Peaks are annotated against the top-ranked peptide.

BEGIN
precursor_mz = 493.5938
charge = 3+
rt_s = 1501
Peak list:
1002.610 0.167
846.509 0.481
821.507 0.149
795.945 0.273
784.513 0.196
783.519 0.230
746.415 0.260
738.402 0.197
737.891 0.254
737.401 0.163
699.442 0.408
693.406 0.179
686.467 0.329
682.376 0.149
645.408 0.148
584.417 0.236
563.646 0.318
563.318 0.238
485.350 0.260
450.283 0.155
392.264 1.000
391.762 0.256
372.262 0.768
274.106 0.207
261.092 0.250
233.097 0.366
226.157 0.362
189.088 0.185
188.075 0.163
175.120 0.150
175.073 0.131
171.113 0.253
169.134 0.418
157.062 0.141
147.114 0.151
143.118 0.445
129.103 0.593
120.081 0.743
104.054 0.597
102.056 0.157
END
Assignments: 102.056 [immonium E] | 104.054 [immonium M] | 120.081 [immonium F] | 129.103 [y1-H2O] | 147.114 [y1] | 233.097 [a2] | 261.092 [b2] | 274.106 [int. SEG] | 372.262 [y3] | 485.350 [y4] | 584.417 [y5] | 699.442 [y6] | 846.509 [y7] | 1002.610 [y9]
First choice: MESEGVFDVLPKK
Estimated probability: 99%
PTMs: none | Molecular formula: C66H107N15O21S | Precursor error: +7.4 ppm | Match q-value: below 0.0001 | Precursor neutral mass: 1477.760 Da | Stretches of unproven order: M1-E2, S3-E4, G5-V6, P11-K12

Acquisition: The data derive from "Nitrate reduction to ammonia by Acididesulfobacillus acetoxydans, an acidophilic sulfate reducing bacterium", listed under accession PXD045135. Sample species: Acididesulfobacillus acetoxydans. Recorded for this sample: strain: DSM 29876; material: cells; medium: anoxic basal medium with glycerol and yeast extract; time: mid-exponential phase; treatment: sulfate as electron acceptor (20 mM sulfate). Proteins were proteolysed with trypsin. Fragmentation by HCD; spectra measured on Orbitrap Exploris 480.